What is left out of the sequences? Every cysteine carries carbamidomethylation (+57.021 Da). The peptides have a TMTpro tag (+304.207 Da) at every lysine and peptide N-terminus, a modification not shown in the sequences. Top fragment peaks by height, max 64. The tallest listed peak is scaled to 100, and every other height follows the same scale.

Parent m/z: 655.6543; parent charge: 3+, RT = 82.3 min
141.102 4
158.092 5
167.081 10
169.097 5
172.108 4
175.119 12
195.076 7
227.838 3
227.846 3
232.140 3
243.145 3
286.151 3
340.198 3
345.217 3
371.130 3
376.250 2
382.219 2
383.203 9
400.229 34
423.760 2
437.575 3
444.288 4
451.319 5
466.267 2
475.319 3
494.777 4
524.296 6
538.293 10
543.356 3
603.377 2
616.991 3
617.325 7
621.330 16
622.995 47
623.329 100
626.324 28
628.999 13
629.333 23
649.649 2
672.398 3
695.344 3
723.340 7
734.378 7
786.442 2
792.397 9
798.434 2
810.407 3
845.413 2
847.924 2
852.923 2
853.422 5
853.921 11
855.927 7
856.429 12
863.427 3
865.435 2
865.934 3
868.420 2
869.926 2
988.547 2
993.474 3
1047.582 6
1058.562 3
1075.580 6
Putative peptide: RVENAGGSPS(+79.97)PEPAGR
Chance of being right: 0.99
Runners-up: none in contention
Elemental formula: C72[13C]7H131N24[15N]2O30P
Error: -1.4 ppm
Bond coverage: 8 of 15
Protein's organism: Homo sapiens
Ion assignments: 623.33 = prec-H3PO4^3 13C, 623.00 = prec-H3PO4^3, 400.23 = y4, 626.32 = y6, 621.33 = b10-H3PO4^2, 175.12 = y1, 538.29 = b8^2, 383.20 = y4-NH3, 792.40 = y8-H3PO4, 734.38 = b12-H3PO4^2, 1047.58 = a8, 1075.58 = b8, 158.09 = y1-NH3, 169.10 = int(PA), 141.10 = int(PA-CO), 494.78 = b7^2, 543.36 = b2-NH3, 672.40 = b3-NH3, 1058.56 = b8-NH3, 993.47 = y11-H3PO4, 286.15 = y3-NH3, 232.14 = y2, 345.22 = b3^2, 695.34 = y7-H3PO4, 988.55 = b7, 786.44 = b4-NH3, 382.22 = y4-H2O, 649.65 = prec-H2O^3, 466.27 = b6^2

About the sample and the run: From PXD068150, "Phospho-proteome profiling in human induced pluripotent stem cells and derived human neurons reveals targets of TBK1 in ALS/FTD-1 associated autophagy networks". Source species: Homo sapiens. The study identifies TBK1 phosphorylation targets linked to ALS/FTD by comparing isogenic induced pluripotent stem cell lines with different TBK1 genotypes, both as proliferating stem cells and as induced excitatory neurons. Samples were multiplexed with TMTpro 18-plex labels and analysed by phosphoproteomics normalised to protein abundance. Experimental condition: method: TMTpro 18-plex, Orbitrap HCD MS2. Digest: trypsin. The spectra were recorded with HCD fragmentation.